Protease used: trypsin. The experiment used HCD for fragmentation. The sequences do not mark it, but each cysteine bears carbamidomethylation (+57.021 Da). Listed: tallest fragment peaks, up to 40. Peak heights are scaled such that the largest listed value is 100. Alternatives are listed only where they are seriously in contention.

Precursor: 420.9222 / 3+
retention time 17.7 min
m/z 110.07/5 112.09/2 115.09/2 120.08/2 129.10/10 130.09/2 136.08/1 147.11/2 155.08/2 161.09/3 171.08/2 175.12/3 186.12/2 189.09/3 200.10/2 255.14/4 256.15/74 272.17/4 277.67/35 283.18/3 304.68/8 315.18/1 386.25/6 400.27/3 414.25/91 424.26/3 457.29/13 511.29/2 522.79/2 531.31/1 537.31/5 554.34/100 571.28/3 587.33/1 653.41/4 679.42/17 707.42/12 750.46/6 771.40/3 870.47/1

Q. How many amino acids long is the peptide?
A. 12 amino acid residues.

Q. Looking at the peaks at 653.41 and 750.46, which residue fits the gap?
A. Measured gap 97.05 versus residue mass 97.05: a match to proline (P).

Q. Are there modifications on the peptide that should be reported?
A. No, none.

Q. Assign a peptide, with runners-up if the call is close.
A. RASVPPVPGKPR
Conf.: high

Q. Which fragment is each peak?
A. 112.09 (immonium R-NH3), 155.08 (int(PG)), 175.12 (y1), 186.12 (int(GK)), 255.14 (y2-NH3), 256.15 (b5 2+), 272.17 (y2), 277.67 (y5 2+), 283.18 (int(PGK)), 304.68 (b6 2+), 315.18 (b3), 400.27 (y3), 414.25 (b4), 424.26 (y8 2+), 457.29 (y4), 511.29 (b5), 537.31 (y5-NH3), 554.34 (y5), 653.41 (y6), 679.42 (a7), 707.42 (b7), 750.46 (y7)

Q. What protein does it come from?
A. Caskin-1 (CASKIN1, Q8WXD9, Homo sapiens), residues 753 to 764; the same sequence is also encoded elsewhere (other genes: 1).

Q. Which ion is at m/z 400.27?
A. m/z: 400.27 | Ion: y3 | Description: the last 3 residues (KPR), charge 1+

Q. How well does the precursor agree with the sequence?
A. theoretical_mz=420.9227; error=-1.2 ppm.

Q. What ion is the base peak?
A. Assignment for m/z 554.34: y5, i.e. the last 5 residues (PGKPR), charge 1+.